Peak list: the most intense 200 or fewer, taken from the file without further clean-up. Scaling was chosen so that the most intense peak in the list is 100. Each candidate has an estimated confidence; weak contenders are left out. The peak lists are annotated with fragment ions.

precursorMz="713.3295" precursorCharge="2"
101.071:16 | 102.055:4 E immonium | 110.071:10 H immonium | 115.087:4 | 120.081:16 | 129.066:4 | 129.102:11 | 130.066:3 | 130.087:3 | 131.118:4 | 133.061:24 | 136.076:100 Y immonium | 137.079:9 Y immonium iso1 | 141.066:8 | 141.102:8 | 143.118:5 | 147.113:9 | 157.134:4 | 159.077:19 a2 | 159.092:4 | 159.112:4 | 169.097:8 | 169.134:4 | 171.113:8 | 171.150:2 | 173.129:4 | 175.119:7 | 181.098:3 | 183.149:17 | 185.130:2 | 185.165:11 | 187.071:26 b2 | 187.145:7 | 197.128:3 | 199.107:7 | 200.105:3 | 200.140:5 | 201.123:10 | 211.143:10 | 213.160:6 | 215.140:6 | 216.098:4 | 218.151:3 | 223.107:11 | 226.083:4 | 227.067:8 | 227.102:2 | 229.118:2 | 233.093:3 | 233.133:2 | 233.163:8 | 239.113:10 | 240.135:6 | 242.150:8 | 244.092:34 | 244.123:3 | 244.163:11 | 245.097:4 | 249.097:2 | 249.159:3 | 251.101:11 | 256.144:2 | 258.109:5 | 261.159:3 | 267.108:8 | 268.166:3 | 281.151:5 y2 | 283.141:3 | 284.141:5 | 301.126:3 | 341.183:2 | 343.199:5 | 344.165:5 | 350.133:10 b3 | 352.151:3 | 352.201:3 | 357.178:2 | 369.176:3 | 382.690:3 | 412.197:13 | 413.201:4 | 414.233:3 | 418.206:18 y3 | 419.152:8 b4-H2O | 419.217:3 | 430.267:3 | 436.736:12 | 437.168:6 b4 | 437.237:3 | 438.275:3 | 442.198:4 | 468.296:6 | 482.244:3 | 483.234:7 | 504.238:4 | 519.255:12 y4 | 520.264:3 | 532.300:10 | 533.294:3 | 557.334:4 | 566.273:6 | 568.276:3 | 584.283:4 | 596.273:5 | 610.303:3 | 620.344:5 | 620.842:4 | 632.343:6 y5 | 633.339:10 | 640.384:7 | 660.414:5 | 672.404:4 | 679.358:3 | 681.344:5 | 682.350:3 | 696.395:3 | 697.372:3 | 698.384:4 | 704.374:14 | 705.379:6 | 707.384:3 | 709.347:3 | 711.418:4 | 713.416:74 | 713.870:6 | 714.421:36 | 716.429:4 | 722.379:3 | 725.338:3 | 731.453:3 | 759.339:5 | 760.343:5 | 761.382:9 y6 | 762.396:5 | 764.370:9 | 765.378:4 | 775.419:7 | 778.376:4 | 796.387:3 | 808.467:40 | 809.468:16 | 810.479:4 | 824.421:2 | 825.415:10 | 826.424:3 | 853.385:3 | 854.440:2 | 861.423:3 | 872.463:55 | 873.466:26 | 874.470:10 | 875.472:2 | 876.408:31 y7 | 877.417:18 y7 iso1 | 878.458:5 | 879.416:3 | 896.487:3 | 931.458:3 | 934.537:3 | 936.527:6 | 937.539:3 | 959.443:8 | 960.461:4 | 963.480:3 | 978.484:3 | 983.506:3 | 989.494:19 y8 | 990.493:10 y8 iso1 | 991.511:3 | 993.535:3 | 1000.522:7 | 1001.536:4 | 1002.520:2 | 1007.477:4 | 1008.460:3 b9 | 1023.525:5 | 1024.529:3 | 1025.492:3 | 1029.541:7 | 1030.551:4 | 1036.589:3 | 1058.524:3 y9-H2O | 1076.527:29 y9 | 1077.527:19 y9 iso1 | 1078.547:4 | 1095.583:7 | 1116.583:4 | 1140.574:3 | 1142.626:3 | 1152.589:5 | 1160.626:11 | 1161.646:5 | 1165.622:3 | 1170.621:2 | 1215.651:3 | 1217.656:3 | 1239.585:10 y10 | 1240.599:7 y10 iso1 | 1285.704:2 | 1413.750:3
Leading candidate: GEYSLDEITHYV
Match confidence: 0.99
PTMs: none | Precursor error: -1.1 ppm | Share of listed intensity explained: 25% | Bonds covered: 9 of 11 | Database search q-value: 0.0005 | Specificity: one end was not made by the enzyme

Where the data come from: Protein cleavage by trypsin. The mass spectrometer used was Orbitrap Exploris 480, with HCD as the fragmentation method.